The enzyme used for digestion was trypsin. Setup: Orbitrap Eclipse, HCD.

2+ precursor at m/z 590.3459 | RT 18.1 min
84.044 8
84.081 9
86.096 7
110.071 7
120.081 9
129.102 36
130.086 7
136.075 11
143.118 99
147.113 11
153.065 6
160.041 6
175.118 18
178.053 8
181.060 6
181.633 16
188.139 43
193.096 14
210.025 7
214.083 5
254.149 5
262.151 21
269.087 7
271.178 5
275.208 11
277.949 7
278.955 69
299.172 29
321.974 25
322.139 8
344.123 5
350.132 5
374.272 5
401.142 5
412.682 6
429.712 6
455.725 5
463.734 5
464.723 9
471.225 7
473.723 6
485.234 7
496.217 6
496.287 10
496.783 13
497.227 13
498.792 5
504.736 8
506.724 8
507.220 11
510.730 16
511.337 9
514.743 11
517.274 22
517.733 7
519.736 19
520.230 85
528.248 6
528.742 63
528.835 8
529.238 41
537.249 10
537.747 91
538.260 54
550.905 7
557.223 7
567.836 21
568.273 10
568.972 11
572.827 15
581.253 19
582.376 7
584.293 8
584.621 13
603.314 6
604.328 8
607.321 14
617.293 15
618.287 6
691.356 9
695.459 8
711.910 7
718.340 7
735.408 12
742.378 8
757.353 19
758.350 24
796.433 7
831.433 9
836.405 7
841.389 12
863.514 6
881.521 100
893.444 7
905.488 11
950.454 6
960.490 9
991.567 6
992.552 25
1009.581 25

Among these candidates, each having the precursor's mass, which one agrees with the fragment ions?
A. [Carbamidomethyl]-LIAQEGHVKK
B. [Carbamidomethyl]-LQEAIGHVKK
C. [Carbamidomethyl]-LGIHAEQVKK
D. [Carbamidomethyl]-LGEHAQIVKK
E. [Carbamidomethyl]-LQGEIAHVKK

Pick E, [Carbamidomethyl]-LQGEIAHVKK. Compare the matched b and y ions: 6 for A, 8 for B, 5 for C, 5 for D and 11 for E.

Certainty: highly likely, 85%
Peak labels: imm(E-H2O) (84.044), imm(K-NH3) (84.081), imm(L/I) (86.096), imm(H) (110.071), y1-H2O (129.102), y1-NH3 (130.086), a1 (143.118), y1 (147.113), a2 (271.178), y2 (275.208), b2 (299.172), y3 (374.272), b4 (485.234), y9-H2O++ (496.287), y9-NH3++ (496.783), y4 (511.337), y5 (582.376), y6 (695.459), y8-H2O (863.514), y8 (881.521), b8 (905.488), y9-H2O (991.567), y9-NH3 (992.552), y9 (1009.581)